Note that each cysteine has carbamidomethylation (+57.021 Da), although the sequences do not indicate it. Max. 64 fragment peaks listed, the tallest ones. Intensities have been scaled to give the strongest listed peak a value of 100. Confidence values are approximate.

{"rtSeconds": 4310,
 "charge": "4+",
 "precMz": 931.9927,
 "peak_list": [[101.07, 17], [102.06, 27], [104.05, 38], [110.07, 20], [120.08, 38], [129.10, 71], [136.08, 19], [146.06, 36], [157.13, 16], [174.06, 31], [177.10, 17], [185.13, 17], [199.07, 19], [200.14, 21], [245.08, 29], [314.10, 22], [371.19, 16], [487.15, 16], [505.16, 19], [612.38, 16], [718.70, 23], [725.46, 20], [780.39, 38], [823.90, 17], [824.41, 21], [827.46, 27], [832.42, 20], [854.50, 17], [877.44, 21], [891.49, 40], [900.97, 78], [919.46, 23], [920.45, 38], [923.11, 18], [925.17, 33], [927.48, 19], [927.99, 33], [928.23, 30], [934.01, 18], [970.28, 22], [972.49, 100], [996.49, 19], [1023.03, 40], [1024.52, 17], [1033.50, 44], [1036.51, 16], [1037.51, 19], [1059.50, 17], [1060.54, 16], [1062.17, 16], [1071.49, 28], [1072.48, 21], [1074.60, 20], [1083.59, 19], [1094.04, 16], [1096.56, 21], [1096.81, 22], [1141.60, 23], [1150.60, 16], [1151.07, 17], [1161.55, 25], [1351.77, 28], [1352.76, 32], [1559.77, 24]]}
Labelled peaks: 832.42 y8, 919.46 y9 +S, 1033.50 y10 +N, 1161.55 y11 +Q, 1559.77 y15, 780.39 y15²⁺, 823.90 y16²⁺ +S, 972.49 y19²⁺ +PSL, 1094.04 y21²⁺ +DQ, 200.14 b2 +KA, 612.38 b6, 725.46 b7 +I, 854.50 b8 +E, 827.46 b15²⁺, 891.49 b16²⁺ +Q, 1083.59 b20²⁺, 129.10 y1-H2O, 101.07 immonium Q, 102.06 immonium E, 110.07 immonium H, 824.41 y16²⁺ iso1
Candidates: {"KALADLIEKELSVQDQPSLSPTSLQNSSSHTTTAK": "90%"}
Modifications: none | Mass error: +6.7 ppm | Source protein: CCR4-NOT transcription complex subunit 4 (CNOT4, O95628) | Protein positions: 413-447 | Organism: Homo sapiens | Neutral mass: 3723.942 Da

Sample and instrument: The biological material was derived from Homo sapiens. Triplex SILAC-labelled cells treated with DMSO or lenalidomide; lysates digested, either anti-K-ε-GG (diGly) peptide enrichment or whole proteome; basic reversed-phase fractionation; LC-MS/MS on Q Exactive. Conditions of this sample: extract: whole proteome; method: triplex SILAC (light/medium/heavy), basic reversed-phase fractionation, Q Exactive; silac mix: light DMSO, medium lenalidomide 1 uM, heavy lenalidomide 10 uM; fraction: 13. The protease here was trypsin. Frag. method: HCD.